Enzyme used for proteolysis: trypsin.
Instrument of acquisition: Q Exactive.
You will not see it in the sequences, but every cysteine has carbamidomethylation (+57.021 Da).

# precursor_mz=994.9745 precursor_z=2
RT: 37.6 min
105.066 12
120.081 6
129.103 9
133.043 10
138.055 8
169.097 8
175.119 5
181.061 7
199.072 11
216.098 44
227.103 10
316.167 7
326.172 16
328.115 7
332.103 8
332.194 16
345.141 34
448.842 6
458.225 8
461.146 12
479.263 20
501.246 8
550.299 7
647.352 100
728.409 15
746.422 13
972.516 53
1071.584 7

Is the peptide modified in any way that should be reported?
No, none.

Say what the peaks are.
120.081	imm F
129.103	y1-H2O
133.043	imm C(cam)
169.097	internal PA
199.072	b2-NH3
216.098	b2
227.103	internal PE
316.167	internal PAF
326.172	internal EVP
328.115	b3-NH3
332.103	internal CGN
332.194	y3
345.141	b3
458.225	b4
461.146	internal CGNE
479.263	y4
501.246	internal PAFGQ
550.299	y5
647.352	y6
746.422	y7
972.516	y9
1071.584	y10

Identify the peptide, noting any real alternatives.
SQELCGNEVPEVPAFGQK, 0.99